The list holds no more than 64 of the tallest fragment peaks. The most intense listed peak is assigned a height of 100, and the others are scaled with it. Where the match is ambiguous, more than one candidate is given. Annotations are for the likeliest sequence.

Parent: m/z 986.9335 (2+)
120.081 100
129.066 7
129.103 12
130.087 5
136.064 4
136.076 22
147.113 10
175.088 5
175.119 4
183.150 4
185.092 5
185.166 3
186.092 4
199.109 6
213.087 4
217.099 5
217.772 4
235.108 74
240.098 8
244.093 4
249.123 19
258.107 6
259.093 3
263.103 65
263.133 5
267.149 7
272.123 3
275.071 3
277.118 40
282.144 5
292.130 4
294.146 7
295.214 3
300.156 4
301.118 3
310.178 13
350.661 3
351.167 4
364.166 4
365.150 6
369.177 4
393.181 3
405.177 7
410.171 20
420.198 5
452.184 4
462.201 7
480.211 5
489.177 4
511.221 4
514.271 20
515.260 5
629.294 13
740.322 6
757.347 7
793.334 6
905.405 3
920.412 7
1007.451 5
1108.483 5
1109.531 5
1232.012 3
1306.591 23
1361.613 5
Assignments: y1 at 147.113, y2 at 310.178, y4 at 514.271, y5 at 629.294, y6 at 757.347, y7 at 920.412, y8 at 1007.451, y9 at 1108.483, y11 at 1306.591, b2 at 263.103, b3 at 410.171, y1-H2O at 129.103, y1-NH3 at 130.087, y6-NH3 at 740.322, a2 at 235.108, int. PT at 199.109, int. EQ-H2O at 240.098, int. QD at 244.093, int. FE-CO at 249.123, int. EQ at 258.107, int. FE at 277.118, int. PTT-H2O at 282.144, int. YQ at 292.130, int. PTT at 300.156, int. FEQ at 405.177, int. TSYQ at 480.211, imm. F at 120.081, imm. Y at 136.076
Peptide candidates:
* DFFEQPTTSYQDGFYK 99%
Modifications: none
Formula: C92H121N19O30
Explained intensity: 76%
Backbone bonds with an ion: 11 of 15
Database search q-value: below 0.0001
Precursor neutral mass: 1971.852 Da
Order not shown by the fragments: D1-F2, E4-Q5, P6-T7, G13-F14

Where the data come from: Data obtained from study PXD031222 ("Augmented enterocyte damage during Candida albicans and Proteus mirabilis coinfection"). Organisms in this study: Candida albicans and Proteus mirabilis HI4320. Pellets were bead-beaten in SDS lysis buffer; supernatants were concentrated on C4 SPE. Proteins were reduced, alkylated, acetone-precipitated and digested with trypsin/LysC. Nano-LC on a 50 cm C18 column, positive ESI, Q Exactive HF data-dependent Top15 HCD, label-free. Proteolysis was carried out with trypsin. The measurements were made on Q Exactive HF.